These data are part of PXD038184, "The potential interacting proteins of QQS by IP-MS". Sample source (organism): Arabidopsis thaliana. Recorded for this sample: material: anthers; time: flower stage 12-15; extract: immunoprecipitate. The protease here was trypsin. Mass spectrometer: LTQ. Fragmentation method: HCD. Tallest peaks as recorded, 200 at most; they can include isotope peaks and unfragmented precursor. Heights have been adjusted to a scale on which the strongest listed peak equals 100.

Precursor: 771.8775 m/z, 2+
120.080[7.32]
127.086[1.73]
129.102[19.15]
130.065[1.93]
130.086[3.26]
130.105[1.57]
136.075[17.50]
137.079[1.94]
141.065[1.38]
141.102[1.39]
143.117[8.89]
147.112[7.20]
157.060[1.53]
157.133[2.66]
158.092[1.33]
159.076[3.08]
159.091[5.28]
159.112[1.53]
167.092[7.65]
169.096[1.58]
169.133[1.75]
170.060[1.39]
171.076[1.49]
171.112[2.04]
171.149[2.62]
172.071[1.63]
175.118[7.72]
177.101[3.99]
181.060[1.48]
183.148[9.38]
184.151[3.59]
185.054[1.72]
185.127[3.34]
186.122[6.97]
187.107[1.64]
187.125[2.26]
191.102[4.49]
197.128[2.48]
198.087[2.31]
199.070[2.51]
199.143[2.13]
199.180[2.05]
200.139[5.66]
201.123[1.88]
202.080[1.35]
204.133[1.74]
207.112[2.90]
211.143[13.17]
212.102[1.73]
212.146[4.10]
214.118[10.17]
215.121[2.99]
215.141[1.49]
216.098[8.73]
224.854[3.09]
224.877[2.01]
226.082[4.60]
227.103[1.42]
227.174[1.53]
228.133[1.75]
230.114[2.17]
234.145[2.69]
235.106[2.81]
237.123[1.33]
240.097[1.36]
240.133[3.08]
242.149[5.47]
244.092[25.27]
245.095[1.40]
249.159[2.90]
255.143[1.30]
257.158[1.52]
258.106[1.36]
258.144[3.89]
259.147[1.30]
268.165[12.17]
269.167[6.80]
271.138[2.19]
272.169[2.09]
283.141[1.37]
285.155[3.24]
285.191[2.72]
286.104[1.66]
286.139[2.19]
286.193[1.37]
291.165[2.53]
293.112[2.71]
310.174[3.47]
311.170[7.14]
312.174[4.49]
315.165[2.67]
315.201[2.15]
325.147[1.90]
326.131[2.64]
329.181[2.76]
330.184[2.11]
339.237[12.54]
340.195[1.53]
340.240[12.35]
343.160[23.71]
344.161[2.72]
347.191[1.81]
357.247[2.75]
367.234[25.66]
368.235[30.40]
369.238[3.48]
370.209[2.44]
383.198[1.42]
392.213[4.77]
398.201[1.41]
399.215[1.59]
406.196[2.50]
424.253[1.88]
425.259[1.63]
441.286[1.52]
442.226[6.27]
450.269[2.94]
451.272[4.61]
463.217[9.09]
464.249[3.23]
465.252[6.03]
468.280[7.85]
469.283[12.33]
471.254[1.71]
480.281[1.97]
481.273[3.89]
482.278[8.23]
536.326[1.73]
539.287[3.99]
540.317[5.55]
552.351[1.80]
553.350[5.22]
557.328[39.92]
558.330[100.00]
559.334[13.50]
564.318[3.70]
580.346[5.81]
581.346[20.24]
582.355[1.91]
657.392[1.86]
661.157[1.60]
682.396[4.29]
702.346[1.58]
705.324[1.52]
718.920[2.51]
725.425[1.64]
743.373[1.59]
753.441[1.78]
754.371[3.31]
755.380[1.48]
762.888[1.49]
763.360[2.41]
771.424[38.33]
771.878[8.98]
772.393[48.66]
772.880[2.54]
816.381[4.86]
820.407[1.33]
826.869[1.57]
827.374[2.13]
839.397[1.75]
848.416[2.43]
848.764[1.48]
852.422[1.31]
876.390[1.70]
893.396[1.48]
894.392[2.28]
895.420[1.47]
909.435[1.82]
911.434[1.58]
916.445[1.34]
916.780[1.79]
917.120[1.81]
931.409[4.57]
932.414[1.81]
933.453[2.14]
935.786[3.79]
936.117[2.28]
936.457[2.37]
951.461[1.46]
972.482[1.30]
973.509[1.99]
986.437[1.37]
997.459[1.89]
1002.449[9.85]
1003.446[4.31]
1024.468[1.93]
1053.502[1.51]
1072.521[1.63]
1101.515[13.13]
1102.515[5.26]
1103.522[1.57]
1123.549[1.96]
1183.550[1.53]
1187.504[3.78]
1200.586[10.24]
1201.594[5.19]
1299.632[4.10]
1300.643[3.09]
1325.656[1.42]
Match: NEVVVADNYFTGSK 99%
Mods: none
Monoisotopic mass: 1541.7362 Da
Precursor error: +2.8 ppm
Matched intensity: 22%
Bond coverage: 12 of 13
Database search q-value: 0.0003
Species: Arabidopsis thaliana
Precursor neutral mass: 1541.740 Da
Order taken from the database: N1-E2
Peak assignments: b2 at 244.092; b3 at 343.160; y1-H2O at 129.102; immonium Y at 136.075; y10 at 1101.515; y11 at 1200.586; y9 at 1002.449; p++ at 771.878; a2 at 216.098; immonium F at 120.080; y1 at 147.112; b4 at 442.226; y10 isotope at 1102.515; y11 isotope at 1201.594; y7 at 816.381; y4 at 392.213; b2-H2O at 226.082; y8 at 931.409; y9 isotope at 1003.446; y5 at 539.287; y1-NH3 at 130.086; b3 isotope at 344.161; y2 at 234.145; a3 at 315.165; b3-NH3 at 326.131; y3 at 291.165; p-NH3++ at 763.360; int. VAD at 286.139; immonium Y isotope at 137.079; b3-H2O at 325.147; y8 isotope at 932.414; y6 at 702.346; y10 2nd isotope at 1103.522; y1-H2O isotope at 130.105; y11-NH3 at 1183.550; b2 isotope at 245.095